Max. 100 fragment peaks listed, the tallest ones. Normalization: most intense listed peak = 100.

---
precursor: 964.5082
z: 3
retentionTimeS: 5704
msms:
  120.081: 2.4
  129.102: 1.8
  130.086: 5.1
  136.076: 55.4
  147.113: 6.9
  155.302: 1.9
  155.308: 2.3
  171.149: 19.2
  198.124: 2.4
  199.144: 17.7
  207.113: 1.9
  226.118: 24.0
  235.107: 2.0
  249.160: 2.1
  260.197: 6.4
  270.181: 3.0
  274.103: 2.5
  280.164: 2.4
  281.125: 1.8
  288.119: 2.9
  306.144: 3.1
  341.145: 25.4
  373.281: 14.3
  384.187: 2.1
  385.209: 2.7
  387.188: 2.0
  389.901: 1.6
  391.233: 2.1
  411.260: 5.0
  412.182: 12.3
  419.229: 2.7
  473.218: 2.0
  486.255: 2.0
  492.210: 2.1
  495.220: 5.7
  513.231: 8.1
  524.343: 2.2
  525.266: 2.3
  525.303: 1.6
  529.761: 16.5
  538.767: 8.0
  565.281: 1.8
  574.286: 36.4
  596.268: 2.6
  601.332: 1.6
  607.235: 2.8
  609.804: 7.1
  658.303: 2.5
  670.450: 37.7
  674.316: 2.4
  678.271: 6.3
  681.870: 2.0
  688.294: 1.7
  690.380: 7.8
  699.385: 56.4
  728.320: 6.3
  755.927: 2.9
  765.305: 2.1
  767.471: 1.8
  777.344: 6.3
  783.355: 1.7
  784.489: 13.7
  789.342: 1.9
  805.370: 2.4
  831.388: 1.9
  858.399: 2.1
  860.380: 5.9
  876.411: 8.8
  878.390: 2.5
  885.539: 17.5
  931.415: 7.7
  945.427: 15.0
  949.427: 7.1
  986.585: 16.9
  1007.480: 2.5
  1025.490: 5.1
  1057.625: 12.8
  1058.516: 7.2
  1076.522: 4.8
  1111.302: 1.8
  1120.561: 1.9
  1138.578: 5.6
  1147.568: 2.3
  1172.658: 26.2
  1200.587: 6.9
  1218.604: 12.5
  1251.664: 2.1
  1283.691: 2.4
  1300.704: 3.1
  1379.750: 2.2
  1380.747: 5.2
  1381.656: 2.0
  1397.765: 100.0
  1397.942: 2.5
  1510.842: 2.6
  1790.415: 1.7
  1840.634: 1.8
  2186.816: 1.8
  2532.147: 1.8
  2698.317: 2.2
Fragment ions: 147.11 y1 | 260.20 y2 | 373.28 y3 | 670.45 y6 | 784.49 y7 | 885.54 y8 | 986.59 y9 | 1057.63 y10 | 1172.66 y11 | 1300.70 y12 | 1397.77 y13 | 699.39 y13^2+ | 1510.84 y14 | 755.93 y14^2+ | 199.14 b2 | 270.18 b3 | 385.21 b4 | 486.26 b5 | 658.30 b7 | 805.37 b8 | 876.41 b9 | 1076.52 b11 | 1147.57 b12 | 1218.60 b13 | 1381.66 b14 | 129.10 y1-H2O | 130.09 y1-NH3 | 767.47 y7-NH3 | 1283.69 y12-NH3 | 1379.75 y13-H2O | 1380.75 y13-NH3 | 690.38 y13-H2O^2+ | 525.27 b6-H2O | 858.40 b9-H2O | 945.43 b10-H2O | 1058.52 b11-H2O | 1200.59 b13-H2O | 171.15 a2 | 198.12 int(PQ-CO) | 207.11 int(AY-CO) | 226.12 int(PQ) | 235.11 int(AY) | 274.10 int(DTG) | 288.12 int(ADT) | 306.14 int(FAS) | 341.15 int(PQD) | 387.19 int(VADT) | 411.26 int(PSLL) | 412.18 int(PQDA) | 419.23 int(FASI) | 513.23 int(PQDAT) | 524.34 int(PSLLL) | 120.08 Imm-F | 136.08 Imm-Y
Ranked matches:
1. VVADTGDFASIAAYLPQDATTNPSLLLK [0.99]
PTMs: none; Molecular formula: C130H207N31O43; Intensity explained: 76%; Bond coverage: 22 of 27; Measured neutral mass: 2890.503 Da

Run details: The sample was sourced from Candidatus Thiodictyon syntrophicum str. Cad16. Experimental condition: strain: Cad16T; genome: GCA_002813775.1; material: cells from in situ dialysis bag culture; medium: autotrophic Pfennig's medium II; setting: Lake Cadagno chemocline, in situ. Protease for the digest: trypsin. The spectra come from Q Exactive, and fragmentation was by HCD.